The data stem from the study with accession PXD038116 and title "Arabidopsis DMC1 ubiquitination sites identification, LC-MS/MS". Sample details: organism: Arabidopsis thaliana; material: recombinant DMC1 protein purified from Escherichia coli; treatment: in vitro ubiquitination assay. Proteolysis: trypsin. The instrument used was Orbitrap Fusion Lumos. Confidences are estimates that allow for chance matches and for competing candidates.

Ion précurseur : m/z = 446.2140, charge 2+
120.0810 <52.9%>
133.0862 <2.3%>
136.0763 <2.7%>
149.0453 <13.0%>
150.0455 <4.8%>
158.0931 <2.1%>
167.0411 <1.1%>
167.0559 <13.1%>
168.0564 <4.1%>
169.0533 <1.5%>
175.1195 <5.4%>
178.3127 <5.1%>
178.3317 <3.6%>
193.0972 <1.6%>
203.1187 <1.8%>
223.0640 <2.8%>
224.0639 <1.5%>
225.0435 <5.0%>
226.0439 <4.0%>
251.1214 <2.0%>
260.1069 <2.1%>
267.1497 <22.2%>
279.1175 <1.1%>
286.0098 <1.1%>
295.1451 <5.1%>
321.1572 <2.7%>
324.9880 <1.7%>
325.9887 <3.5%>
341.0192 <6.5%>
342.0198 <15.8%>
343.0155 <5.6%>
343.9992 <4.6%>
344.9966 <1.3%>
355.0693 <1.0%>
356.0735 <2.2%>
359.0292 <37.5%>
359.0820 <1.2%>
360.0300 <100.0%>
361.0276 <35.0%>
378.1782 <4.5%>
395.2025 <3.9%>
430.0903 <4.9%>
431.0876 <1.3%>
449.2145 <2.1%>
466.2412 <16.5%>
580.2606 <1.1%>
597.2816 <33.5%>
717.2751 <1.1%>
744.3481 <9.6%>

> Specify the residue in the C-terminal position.
That is arginine (R).

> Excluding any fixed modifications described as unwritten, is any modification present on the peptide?
No.

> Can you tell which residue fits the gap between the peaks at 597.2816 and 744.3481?
The two peaks differ by 147.0665; this matches phenylalanine (F), residue mass 147.0684.

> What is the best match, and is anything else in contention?
FFMAGYR (confidence 0.99)

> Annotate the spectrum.
120.0810 = imm(F), 136.0763 = imm(Y), 158.0931 = y1-NH3, 175.1195 = y1, 260.1069 = int. MAG, 267.1497 = a2, 295.1451 = b2, 321.1572 = y2-NH3, 378.1782 = y3-NH3, 395.2025 = y3, 449.2145 = y4-NH3, 466.2412 = y4, 580.2606 = y5-NH3, 597.2816 = y5, 744.3481 = y6

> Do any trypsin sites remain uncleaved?
None.